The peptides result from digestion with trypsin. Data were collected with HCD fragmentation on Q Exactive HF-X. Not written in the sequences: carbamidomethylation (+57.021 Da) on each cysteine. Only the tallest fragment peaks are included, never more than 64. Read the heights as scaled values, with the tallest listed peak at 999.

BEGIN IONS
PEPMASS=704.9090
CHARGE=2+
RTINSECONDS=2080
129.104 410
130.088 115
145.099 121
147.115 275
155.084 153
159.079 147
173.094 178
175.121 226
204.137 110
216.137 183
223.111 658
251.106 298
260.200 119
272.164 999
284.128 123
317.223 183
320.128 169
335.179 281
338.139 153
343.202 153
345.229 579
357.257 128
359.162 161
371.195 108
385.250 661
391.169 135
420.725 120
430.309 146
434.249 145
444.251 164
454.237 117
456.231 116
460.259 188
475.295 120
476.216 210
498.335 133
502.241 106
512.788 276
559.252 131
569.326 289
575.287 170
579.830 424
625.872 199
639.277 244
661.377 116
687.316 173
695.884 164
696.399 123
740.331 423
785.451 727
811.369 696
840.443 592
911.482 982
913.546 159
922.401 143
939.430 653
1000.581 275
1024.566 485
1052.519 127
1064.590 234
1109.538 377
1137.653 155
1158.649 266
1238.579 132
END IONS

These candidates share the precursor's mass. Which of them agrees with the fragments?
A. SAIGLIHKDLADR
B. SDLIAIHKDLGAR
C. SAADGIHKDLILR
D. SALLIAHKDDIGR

D
How many b and y ions does each candidate match? 7 for A, 2 for B, 4 for C and 17 for D.

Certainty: confident, 99%
Explained peaks:
159.079: b2
175.121: y1
272.164: b3
345.229: y3
357.257: a4
359.162: int KDD
385.250: b4
420.725: y7^2
460.259: y4
498.335: b5
512.788: y9^2
569.326: y10^2
575.287: y5
625.872: y11^2
696.399: p-NH3^2
840.443: y7
911.482: y8
1024.566: y9
1064.590: b10
1137.653: y10
Likely co-fragmented peptide: SYSASKPEELGIK [z=2] - y1 147.115, b2 251.106, y2 260.200, y3 317.223, b3 338.139, y4 430.309, y7 785.451, y8 913.546, y9 1000.581, y11 1158.649